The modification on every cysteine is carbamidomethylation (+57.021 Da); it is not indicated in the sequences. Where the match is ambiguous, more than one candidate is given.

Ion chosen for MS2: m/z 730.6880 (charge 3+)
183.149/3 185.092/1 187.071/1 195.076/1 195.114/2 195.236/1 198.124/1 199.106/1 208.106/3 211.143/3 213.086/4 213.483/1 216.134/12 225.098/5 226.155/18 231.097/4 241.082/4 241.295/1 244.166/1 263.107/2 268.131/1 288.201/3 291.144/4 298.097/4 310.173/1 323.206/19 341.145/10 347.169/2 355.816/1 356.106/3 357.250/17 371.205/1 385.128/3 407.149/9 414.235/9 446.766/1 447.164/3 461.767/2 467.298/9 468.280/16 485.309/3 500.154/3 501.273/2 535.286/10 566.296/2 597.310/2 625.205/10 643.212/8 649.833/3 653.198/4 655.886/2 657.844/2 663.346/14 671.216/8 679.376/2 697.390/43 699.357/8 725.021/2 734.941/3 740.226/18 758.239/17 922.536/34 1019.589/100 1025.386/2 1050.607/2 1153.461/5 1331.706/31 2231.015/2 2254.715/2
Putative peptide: EEDCHSPTSKPPKPDQPLK 0.90
PTMs: only the fixed ones | Elemental formula: C93H148N26O33S | Monoisotopic mass: 2189.0423 Da | Mass error: -0.1 ppm | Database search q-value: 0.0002 | Protein match: Eukaryotic translation initiation factor 4B (EIF4B, P23588) | Precursor neutral mass: 2189.042 Da | Order taken from the database: E1-H5, P7-K10, P12-K13, P14-D15, P17-K19
Marked peaks: internal-PL-CO at 183.149, internal-SP at 185.092, internal-PP at 195.114, internal-SK-H2O at 198.124, internal-PT at 199.106, internal-PL at 211.143, internal-PD at 213.086, internal-SK at 216.134, internal-HS at 225.098, internal-KP at 226.155, a2 at 231.097, b2-H2O at 241.082, internal-CH at 298.097, internal-KPP at 323.206, internal-PDQ at 341.145, b3-H2O at 356.106, y3 at 357.250, internal-CHS at 385.128, internal-PTSK at 414.235, y8^2+ at 461.767, y4-H2O at 467.298, y4-NH3 at 468.280, y4 at 485.309, internal-DCHS at 500.154, internal-PPKPD at 535.286, internal-PKPDQ at 566.296, a5 at 643.212, b5-H2O at 653.198, internal-PPKPDQ at 663.346, b5 at 671.216, y6-H2O at 679.376, y6 at 697.390, p-NH3^3+ at 725.021, b6-H2O at 740.226, b6 at 758.239, y8 at 922.536, y9 at 1019.589, b10-H2O at 1153.461

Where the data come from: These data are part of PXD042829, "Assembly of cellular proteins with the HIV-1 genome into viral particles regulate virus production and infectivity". The origin of the sample is Homo sapiens. Sample details: strain: SupT1; material: Flag immunoprecipitate from cell lysate. Proteins were cut into peptides with trypsin. Recorded on Q Exactive. The software merged each recognised isotope cluster into one peak at charge 1.